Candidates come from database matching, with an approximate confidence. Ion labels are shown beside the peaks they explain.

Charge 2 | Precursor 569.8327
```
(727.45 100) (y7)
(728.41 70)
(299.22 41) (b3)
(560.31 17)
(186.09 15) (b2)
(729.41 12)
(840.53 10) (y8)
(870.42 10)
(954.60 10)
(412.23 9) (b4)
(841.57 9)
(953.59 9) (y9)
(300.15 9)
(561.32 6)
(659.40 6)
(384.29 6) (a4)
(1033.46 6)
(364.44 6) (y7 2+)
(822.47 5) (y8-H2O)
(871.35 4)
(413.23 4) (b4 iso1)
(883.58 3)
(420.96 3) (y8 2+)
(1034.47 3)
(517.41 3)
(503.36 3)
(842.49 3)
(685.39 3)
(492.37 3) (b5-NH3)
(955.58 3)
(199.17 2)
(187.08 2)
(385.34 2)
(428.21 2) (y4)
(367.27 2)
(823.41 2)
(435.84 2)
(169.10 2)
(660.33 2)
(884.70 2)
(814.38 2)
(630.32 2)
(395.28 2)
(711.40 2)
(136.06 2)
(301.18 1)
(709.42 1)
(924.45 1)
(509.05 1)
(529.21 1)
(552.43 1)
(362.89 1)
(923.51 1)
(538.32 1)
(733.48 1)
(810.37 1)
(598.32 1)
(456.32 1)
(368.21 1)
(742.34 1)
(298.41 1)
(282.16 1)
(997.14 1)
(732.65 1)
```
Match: GQLIPTTGPVR
Estimated probability: 99%
Lower-ranked matches: none close
Modified residues: none; Molecular formula: C50H87N15O15; Calculated mass: 1137.6506 Da; Bonds covered: 4 of 10; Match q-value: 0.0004; Neutral mass: 1137.651 Da; Stretches of unproven order: G1-Q2, P5-T7, G8-R11

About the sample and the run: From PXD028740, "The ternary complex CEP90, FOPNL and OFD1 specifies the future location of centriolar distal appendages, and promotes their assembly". In terms of species, the sample is from Homo sapiens. Sample details: strain: HEK293 Flp-In T-REx; material: centrosome-nucleus complexes; extract: streptavidin pull-down (BioID). The proteins underwent trypsin digestion. Setup: Orbitrap Fusion, CID. Low-resolution MS/MS; allow 0.5 m/z on fragment masses.